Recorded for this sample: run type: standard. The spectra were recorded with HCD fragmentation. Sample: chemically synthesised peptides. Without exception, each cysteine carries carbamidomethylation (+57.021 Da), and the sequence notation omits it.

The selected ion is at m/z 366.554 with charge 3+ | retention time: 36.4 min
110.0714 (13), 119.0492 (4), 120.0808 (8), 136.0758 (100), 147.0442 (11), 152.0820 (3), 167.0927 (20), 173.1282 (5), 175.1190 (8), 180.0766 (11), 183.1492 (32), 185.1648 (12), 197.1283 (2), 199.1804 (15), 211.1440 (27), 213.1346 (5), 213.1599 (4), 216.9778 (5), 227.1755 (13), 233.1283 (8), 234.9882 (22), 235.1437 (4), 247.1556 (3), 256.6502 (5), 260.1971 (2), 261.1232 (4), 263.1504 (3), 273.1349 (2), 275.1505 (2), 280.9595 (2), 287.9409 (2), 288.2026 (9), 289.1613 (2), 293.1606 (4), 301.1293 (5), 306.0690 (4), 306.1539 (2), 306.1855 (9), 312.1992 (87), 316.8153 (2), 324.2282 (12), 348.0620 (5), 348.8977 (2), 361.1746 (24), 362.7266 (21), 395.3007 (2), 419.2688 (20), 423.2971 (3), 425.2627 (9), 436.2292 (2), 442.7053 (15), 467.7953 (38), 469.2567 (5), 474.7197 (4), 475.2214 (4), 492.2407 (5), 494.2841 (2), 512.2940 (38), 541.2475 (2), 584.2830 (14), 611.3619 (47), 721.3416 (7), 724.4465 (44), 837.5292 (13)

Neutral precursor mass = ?
1096.640 Da; that is (m/z − 1.00728) times 3.

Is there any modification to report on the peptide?
Modifications to report: none.

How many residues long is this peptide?
Number of residues: 9.

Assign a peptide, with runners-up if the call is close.
YPLLVSHLR
Conf.: 99%

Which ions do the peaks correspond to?
110.0714 is Imm-H; 136.0758 is Imm-Y; 175.1190 is y1; 183.1492 is internal PL-CO; 185.1648 is internal LV-CO; 199.1804 is internal LL-CO; 211.1440 is internal PL; 213.1346 is y3^2; 213.1599 is internal LV; 227.1755 is internal LL; 233.1283 is a2; 256.6502 is y4^2; 261.1232 is b2; 288.2026 is y2; 306.1855 is y5^2; 312.1992 is y8^3; 324.2282 is internal PLL; 362.7266 is y6^2; 419.2688 is y7^2; 423.2971 is internal PLLV; 425.2627 is y3; 467.7953 is y8^2; 494.2841 is y4-H2O; 512.2940 is y4; 611.3619 is y5; 724.4465 is y6; 837.5292 is y7